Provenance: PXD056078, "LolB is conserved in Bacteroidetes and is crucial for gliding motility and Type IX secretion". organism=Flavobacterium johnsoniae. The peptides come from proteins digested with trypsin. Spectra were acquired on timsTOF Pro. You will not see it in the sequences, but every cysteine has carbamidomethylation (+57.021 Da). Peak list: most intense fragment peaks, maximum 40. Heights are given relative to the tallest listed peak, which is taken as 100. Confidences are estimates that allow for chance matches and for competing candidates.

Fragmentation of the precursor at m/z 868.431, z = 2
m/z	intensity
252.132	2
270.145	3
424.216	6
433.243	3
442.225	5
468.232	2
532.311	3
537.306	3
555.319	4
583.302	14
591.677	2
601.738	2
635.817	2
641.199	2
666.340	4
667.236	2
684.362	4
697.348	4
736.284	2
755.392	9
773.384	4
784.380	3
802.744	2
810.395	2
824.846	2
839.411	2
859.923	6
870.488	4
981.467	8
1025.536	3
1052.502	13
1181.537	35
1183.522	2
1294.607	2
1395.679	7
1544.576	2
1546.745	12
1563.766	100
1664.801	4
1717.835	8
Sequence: ATPATLEAGNDYVAQSK (0.99)
Modifications: none
Calculated mass: 1734.8424 Da
Bond coverage: 11 of 16
Termini: one end was not made by the enzyme
Fragment matches:
252.132	2	b3-H2O
270.145	3	b3
424.216	6	b5-H2O
433.243	3	y4
442.225	5	b5
468.232	2	?
532.311	3	y5
537.306	3	b6-H2O
555.319	4	b6
583.302	14	?
591.677	2	?
601.738	2	?
635.817	2	?
641.199	2	?
666.340	4	b7-H2O
667.236	2	?
684.362	4	b7
697.348	4	?
736.284	2	?
755.392	9	b8
773.384	4	y15-H2O(2+)
784.380	3	?
802.744	2	?
810.395	2	y7
824.846	2	?
839.411	2	?
859.923	6	prec-NH3(2+)
870.488	4	?
981.467	8	y9
1025.536	3	?
1052.502	13	y10
1181.537	35	y11
1183.522	2	?
1294.607	2	y12
1395.679	7	y13
1544.576	2	?
1546.745	12	y15-NH3
1563.766	100	y15
1664.801	4	y16
1717.835	8	?